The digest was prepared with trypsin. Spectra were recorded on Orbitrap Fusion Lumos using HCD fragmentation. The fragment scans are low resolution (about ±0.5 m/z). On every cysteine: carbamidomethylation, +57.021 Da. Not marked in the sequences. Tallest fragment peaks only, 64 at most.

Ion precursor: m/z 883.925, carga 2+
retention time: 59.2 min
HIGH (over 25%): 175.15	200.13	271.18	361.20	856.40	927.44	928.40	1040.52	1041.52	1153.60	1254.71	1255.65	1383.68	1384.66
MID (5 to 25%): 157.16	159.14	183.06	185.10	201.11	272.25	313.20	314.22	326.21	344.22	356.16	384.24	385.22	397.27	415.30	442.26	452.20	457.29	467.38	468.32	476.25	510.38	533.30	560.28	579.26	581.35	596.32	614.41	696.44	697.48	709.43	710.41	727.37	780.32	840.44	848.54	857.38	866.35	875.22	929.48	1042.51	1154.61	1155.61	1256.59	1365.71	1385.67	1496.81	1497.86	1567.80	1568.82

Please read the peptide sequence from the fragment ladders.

A neutral mass of 1765.835 Da follows from the precursor at m/z 883.925 with charge 2+.

The y series is read from the C-terminus and starts from water plus a proton (19.018):
y1 175.15: +156.13 = R
y? 361.20: +186.05 = possibly W, or A + D, or E + G, or S + V
y? 476.25: +115.05 = D
y? 533.30: +57.05 = G
y? 696.44: +163.14 = Y
y? 856.40: +159.96 = C(+57.02)
y? 927.44: +71.04 = A
y? 1040.52: +113.08 = L/I
y? 1153.60: +113.08 = L/I
y? 1254.71: +101.11 = T
y? 1383.68: +128.97 = E
y? 1496.81: +113.13 = L/I
y? 1567.80: +70.99 = A
Difference between MH+ and the last y ion: 199.04 = possibly A + K/Q

From a start of one proton (1.007), the b ions read from the N-terminal end:
b2 200.13: +199.12 = possibly A + K/Q
b3 271.18: +71.05 = A
b4 384.24: +113.06 = L/I
b6 614.41: +230.17 = possibly D + D, or E + T, or M + V
b7 727.37: +112.96 = L/I
b8 840.44: +113.07 = L/I

Sequence with mass gaps: [199.12 Da]ALETLLACYGD[186.05 Da]R. L = Leu or Ile.

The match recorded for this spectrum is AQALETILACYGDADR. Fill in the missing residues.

AQ accounts for the 199.12 gap (calc. 199.096).
AD accounts for the 186.05 gap (calc. 186.064).
Its calculated mass is 1765.830 Da, and the precursor gives 1765.835.

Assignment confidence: 99%
Fragment assignments: {"1040.52": "y9", "927.44": "y8", "271.18": "b3", "200.13": "b2", "1254.71": "y11", "1041.52": "y9 M+1", "1383.68": "y12", "1384.66": "y12 M+1", "928.40": "y8 M+1", "175.15": "y1", "856.40": "y7", "1255.65": "y11 M+1", "1153.60": "y10", "361.20": "y3", "1568.82": "y14 M+1", "1567.80": "y14", "1154.61": "y10 M+1", "696.44": "y6", "183.06": "b2-NH3", "857.38": "y7 M+1", "1496.81": "y13", "1497.86": "y13 M+1", "384.24": "b4", "533.30": "y5", "709.43": "b7-H2O", "596.32": "b6-H2O", "344.22": "y3-NH3", "476.25": "y4", "727.37": "b7", "1365.71": "y12-H2O", "157.16": "y1-H2O", "614.41": "b6", "848.54": "y15^2", "875.22": "parent-H2O^2", "697.48": "y6 M+1", "840.44": "b8"}